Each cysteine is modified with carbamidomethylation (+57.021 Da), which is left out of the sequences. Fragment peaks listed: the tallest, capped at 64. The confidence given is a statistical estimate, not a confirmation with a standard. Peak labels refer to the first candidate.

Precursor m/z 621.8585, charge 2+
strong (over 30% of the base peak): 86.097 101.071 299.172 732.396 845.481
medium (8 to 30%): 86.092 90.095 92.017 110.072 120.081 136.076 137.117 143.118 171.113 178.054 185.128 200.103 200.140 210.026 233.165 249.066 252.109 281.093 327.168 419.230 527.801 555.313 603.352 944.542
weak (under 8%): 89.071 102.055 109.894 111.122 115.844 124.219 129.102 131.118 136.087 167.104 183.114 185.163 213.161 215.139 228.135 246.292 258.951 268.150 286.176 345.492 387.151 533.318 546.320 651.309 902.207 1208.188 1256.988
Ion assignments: immonium L/I at 86.097; immonium Q at 101.071; immonium E at 102.055; immonium F at 120.081; a2+ at 143.118; b2+ at 171.113; y1+ at 185.128; int AQ at 200.103; int QV-CO at 200.140; int VL at 213.161; int IT at 215.139; int QV at 228.135; y2+ at 286.176; b3+ at 299.172; int GFIT at 419.230; y9-H2O++ at 527.801; y4+ at 546.320; y5+ at 603.352; y6+ at 732.396; y7+ at 845.481; y8+ at 944.542
Suggested sequence: VAQVLEGFITR(+10.01)
Match probability: 99%
Calculated monoisotopic mass: 1241.7007 Da | Backbone bonds with an ion: 8 of 10 | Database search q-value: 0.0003 | From protein: DNA-directed RNA polymerase, mitochondrial (POLRMT, O00411) | Taxon: Homo sapiens | Stretches of unproven order: V1-A2, F8-I9

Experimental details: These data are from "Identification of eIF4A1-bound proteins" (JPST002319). The specimen is from Homo sapiens. The study identifies proteins bound to the translation initiation factor eIF4A1 in HEK293 cells. Lysates from unlabelled naive cells and heavy-labelled cells expressing SBP-tagged eIF4A1 were subjected to streptavidin pulldown and pooled for a single SILAC LC-MS/MS analysis. Sample details: strain: HEK293; material: cells; extract: streptavidin pulldown; silac mix: light naive cells vs heavy SBP-tagged eIF4A1-expressing cells. Enzymatic digestion was performed using trypsin. Instrument: Q Exactive.